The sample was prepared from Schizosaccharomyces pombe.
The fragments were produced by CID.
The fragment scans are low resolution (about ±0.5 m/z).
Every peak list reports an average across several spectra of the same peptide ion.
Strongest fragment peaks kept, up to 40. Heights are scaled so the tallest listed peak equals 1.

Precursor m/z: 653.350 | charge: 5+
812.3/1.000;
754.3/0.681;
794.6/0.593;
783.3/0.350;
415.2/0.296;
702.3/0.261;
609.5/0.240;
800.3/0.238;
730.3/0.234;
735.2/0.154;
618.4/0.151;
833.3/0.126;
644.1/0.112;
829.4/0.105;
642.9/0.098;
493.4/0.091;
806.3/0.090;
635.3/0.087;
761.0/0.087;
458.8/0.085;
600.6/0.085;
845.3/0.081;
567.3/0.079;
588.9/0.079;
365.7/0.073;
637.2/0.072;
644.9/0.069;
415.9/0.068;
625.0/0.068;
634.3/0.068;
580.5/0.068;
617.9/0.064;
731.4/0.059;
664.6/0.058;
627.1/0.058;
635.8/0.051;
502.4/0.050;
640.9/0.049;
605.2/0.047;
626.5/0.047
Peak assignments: y23^3 or b7-NH3 812.3 | y21^3 754.3 | y22^3 783.3 | b7^2 or y3-NH3 415.2 | b6 730.3 | y20^3 735.2 | b7 829.4 | y14^2 761.0 | b8^2 458.8 | y24^3 845.3 | b5 567.3 | b6^2 365.7 | b11^2 580.5 | b6+i 731.4 | b9^2 502.4
Assignment: RPIAEYVSSGVINLDKPANPSSHEVVAWVK
Match probability: 90%
Bond coverage: 8 of 29
Protein match: H/ACA ribonucleoprotein complex subunit cbf5 (cbf5, O14007)
Taxon: Schizosaccharomyces pombe
Order not fixed by the main ion series: R1-E5, I12-K16, P17-K30